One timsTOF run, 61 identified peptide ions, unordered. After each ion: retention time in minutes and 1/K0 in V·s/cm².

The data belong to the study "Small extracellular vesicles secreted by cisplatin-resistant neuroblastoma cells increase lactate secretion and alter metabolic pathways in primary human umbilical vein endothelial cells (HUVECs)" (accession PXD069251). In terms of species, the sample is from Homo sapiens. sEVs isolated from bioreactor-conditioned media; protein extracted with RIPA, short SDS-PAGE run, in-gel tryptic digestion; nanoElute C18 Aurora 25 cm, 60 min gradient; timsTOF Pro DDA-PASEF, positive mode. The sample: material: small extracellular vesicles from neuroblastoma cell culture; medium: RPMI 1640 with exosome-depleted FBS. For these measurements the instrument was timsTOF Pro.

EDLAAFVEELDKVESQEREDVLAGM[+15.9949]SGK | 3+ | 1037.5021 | 51.7 min | 1.104
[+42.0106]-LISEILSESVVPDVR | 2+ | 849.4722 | 55.0 min | 1.128
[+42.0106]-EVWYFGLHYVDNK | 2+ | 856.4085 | 45.9 min | 1.100
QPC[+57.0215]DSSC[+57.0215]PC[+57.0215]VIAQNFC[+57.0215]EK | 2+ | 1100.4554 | 29.2 min | 1.176
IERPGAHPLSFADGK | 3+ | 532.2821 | 18.1 min | 0.870
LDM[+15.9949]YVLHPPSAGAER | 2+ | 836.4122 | 24.2 min | 1.061
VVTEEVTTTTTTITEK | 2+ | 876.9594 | 25.2 min | 1.125
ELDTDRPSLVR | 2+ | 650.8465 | 18.5 min | 0.958
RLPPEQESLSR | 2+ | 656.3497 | 13.6 min | 0.941
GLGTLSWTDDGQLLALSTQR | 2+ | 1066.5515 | 49.7 min | 1.216
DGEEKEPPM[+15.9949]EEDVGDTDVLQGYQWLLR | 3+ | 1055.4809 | 50.2 min | 1.045
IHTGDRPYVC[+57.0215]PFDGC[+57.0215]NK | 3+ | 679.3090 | 19.5 min | 0.855
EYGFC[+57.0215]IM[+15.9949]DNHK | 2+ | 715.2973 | 20.7 min | 0.988
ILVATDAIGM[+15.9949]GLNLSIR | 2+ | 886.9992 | 46.8 min | 1.249
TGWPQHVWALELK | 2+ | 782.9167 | 39.6 min | 1.059
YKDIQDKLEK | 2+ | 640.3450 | 11.0 min | 0.955
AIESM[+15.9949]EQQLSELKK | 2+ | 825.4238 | 18.8 min | 1.086
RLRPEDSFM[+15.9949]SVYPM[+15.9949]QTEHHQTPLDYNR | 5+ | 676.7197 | 24.6 min | 0.921
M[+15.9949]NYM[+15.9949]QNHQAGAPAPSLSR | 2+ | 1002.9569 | 14.0 min | 1.126
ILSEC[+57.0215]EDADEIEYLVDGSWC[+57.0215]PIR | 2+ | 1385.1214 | 55.5 min | 1.310
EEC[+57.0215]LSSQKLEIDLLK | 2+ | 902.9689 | 36.4 min | 1.138
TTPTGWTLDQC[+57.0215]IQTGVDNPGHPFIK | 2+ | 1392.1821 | 40.4 min | 1.348
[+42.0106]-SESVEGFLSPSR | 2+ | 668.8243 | 23.8 min | 0.959
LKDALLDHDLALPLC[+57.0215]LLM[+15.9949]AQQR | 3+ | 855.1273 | 49.9 min | 0.985
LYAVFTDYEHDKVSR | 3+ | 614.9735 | 26.5 min | 0.894
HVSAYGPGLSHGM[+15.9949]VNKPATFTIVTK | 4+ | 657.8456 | 24.3 min | 0.920
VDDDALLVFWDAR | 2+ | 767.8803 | 53.4 min | 1.025
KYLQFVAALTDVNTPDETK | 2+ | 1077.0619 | 40.9 min | 1.270
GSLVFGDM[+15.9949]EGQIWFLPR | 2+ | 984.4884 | 54.2 min | 1.157
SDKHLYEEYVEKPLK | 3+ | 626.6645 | 20.3 min | 0.877
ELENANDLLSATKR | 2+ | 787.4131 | 26.0 min | 1.050
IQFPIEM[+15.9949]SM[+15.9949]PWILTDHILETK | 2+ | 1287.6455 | 52.1 min | 1.338
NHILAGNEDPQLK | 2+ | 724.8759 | 17.2 min | 0.994
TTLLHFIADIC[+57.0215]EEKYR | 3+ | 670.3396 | 41.2 min | 0.930
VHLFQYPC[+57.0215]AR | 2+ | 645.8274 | 24.4 min | 0.956
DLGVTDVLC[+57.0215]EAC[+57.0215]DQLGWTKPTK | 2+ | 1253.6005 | 49.5 min | 1.357
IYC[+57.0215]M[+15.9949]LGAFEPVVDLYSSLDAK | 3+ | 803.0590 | 57.2 min | 1.059
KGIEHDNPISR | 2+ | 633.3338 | 10.1 min | 0.931
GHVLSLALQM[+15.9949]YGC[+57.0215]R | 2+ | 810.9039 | 29.1 min | 1.049
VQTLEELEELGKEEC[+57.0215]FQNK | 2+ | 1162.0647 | 38.7 min | 1.340
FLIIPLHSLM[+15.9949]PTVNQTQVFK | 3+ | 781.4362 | 47.6 min | 0.943
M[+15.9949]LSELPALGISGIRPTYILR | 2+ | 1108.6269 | 47.8 min | 1.399
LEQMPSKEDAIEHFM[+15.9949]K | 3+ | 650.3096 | 22.1 min | 0.926
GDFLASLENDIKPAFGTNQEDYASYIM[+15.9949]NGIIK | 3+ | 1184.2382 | 56.3 min | 1.175
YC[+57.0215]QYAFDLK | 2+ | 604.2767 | 29.4 min | 0.929
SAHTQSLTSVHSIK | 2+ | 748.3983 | 11.2 min | 1.079
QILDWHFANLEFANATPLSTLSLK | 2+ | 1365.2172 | 56.8 min | 1.379
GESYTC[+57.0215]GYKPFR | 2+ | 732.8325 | 18.7 min | 0.997
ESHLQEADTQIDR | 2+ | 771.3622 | 14.1 min | 1.002
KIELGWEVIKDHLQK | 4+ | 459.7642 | 33.6 min | 0.765
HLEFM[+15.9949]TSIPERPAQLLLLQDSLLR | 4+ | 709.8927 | 50.0 min | 0.973
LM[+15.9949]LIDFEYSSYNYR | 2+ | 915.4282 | 44.6 min | 1.112
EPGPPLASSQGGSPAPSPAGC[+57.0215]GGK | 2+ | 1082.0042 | 21.2 min | 1.160
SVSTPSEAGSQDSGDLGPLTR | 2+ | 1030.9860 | 26.6 min | 1.140
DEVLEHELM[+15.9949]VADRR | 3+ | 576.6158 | 25.8 min | 0.831
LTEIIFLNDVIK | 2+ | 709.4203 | 51.4 min | 0.998
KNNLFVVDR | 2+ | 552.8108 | 19.9 min | 0.873
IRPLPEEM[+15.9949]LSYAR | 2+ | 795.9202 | 25.1 min | 1.064
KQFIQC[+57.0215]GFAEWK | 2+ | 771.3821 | 29.9 min | 1.025
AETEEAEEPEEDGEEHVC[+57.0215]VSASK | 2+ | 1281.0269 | 18.1 min | 1.223
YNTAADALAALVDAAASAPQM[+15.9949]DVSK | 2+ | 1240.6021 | 56.4 min | 1.321